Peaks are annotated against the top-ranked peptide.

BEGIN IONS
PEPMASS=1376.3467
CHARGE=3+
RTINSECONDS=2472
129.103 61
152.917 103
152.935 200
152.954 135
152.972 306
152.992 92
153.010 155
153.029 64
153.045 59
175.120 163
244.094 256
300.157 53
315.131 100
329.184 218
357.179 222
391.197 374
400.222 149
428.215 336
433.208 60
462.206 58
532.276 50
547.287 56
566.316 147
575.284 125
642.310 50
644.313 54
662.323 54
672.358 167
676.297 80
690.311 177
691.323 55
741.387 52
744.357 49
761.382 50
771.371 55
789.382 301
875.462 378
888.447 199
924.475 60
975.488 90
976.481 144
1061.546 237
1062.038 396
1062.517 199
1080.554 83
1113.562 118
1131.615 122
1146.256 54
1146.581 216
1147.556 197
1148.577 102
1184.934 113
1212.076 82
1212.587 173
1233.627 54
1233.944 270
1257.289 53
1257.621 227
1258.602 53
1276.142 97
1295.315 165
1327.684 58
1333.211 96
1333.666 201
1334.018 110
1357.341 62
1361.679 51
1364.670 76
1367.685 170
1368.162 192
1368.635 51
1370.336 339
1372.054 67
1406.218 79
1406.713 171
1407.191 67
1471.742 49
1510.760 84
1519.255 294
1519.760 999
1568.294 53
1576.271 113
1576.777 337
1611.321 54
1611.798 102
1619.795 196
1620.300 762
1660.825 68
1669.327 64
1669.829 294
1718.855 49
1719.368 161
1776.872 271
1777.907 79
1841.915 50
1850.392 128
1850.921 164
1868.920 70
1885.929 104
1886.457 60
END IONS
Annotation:
175.120,y1
244.094,b3
300.157,internal ADI
329.184,a4
357.179,b4
391.197,y3
400.222,a5
428.215,b5
433.208,internal AFDV
547.287,a6
566.316,y10++
575.284,b6
662.323,a7
672.358,y12++
690.311,b7
761.382,a8
771.371,b8-H2O
789.382,b8
875.462,y15++
888.447,b9
924.475,y16-NH3++
975.488,b10
976.481,y17++
1061.546,y19++
1131.615,y10
1147.556,y21++
1212.076,y22++
1212.587,y22++ iso1
1276.142,y23++
1295.315,y35+++
1357.341,y37+++
1370.336,p-H2O+++
1406.218,y25++
1406.713,y25++ iso1
1510.760,y27-NH3++
1519.255,y27++
1519.760,y27++ iso1
1576.777,b15
1611.798,y29-NH3++
1620.300,y29++
1660.825,y30-H2O++
1669.829,y30++
1719.368,y31++
1776.872,y32++
1841.915,y33-NH3++
1850.392,y33++
1868.920,b35++
1885.929,y34++
Candidate: GADIAFDVVSN[Deamidated]PEFLKEGDAVSDFMKPDRVIVGTDSER
Conf.: weak, 55%
Runners-up: nothing close
Measured neutral mass: 4126.018 Da

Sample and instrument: The study covers Nitratidesulfovibrio vulgaris str. Hildenborough and Methanococcus maripaludis S2. Protease used: trypsin. The measurements used Orbitrap Exploris 480 as the mass spectrometer and HCD for fragmentation.